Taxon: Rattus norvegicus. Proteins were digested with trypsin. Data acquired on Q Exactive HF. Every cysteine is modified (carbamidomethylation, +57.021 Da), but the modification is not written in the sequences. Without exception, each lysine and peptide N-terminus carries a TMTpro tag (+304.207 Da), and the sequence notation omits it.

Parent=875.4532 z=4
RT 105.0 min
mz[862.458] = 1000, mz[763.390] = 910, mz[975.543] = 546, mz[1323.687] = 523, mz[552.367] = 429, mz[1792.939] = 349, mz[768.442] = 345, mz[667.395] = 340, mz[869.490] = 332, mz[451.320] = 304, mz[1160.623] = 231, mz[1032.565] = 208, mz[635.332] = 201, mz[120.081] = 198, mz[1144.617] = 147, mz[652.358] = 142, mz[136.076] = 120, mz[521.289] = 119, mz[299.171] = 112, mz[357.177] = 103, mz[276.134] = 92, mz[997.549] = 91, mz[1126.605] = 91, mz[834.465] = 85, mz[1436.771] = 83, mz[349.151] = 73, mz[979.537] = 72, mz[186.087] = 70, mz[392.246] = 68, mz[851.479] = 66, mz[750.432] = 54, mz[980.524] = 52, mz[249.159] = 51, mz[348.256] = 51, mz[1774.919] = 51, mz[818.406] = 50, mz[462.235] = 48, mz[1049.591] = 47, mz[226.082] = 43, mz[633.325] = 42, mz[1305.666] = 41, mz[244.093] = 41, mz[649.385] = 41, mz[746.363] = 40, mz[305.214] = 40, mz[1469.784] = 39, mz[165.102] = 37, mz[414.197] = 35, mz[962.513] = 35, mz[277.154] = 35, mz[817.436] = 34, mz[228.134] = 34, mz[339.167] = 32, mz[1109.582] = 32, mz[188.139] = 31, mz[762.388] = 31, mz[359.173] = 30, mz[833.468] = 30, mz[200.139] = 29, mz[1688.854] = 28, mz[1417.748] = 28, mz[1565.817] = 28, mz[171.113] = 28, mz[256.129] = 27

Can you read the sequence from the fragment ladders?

Charge 4+ and m/z 875.4532 put the neutral mass of the precursor at 3497.784 Da.

y series, read from the C-terminus, beginning at water plus a proton (19.018):
y1 451.320: +432.302 = K(+304.21)
y2 552.367: +101.047 = T
y3 667.395: +115.028 = D
y4 768.442: +101.047 = T
y5 869.490: +101.048 = T
y6 997.549: +128.059 = Q
y7 1144.617: +147.068 = F
y? 1417.748: +273.131 = possibly C(+57.02) + L/I, or S + W (order not shown)
From the last y ion up to MH+: 2081.04 = unidentified residues

b ladder as read from the N-terminus, with a proton (1.007) as the base:
b1 392.246: +391.239 = S with the terminal +304.21
b2 521.289: +129.043 = E
b3 635.332: +114.043 = N
b4 763.390: +128.058 = Q
b5 862.458: +99.068 = V
b6 975.543: +113.085 = L/I
b7 1032.565: +57.022 = G
b8 1160.623: +128.058 = Q
b9 1323.687: +163.064 = Y
b10 1436.771: +113.084 = L/I
b11 1565.817: +129.046 = E
b13 1792.939: +227.122 = possibly A + R, or L/I + N, or Q + V (order not shown)

Joining the ladders at b 1792.939 and y 1417.748: 289.11 = unidentified residues

Sequence with mass gaps: SENQVLGQYLE<227.122><289.11><273.131>FQTTDTK. Any L could be I.

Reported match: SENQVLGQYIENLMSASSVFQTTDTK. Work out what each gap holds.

The gap of 227.122 is NL, calculated 227.127.
The gap of 289.11 is MSA, calculated 289.110.
The gap of 273.131 is SSV, calculated 273.132.
Peptide mass: 3497.785 Da (calculated).

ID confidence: 99%
What each peak is: 120.081 is immonium F | 136.076 is immonium Y | 171.113 is internal-LG | 186.087 is internal-GQ | 200.139 is internal-QV-CO | 226.082 is internal-EN-H2O | 228.134 is internal-QV | 244.093 is internal-EN | 249.159 is internal-YI-CO | 276.134 is internal-FQ | 277.154 is internal-YI | 299.171 is internal-LGQ | 305.214 is intact tag | 339.167 is internal-IEN-H2O | 349.151 is internal-GQY | 357.177 is internal-IEN | 359.173 is internal-NLM | 392.246 is b1 | 451.320 is y1 | 462.235 is internal-LGQY | 521.289 is b2 | 552.367 is y2 | 635.332 is b3 | 649.385 is y3-H2O | 667.395 is y3 | 746.363 is b4-NH3 | 750.432 is y4-H2O | 763.390 is b4 | 768.442 is y4 | 834.465 is a5 | 851.479 is y5-H2O | 862.458 is b5 | 869.490 is y5 | 975.543 is b6 | 979.537 is y6-H2O | 980.524 is y6-NH3 | 997.549 is y6 | 1032.565 is b7 | 1126.605 is y7-H2O | 1144.617 is y7 | 1160.623 is b8 | 1305.666 is b9-H2O | 1323.687 is b9 | 1417.748 is y10 | 1436.771 is b10 | 1565.817 is b11 | 1688.854 is y13-H2O | 1774.919 is b13-H2O | 1792.939 is b13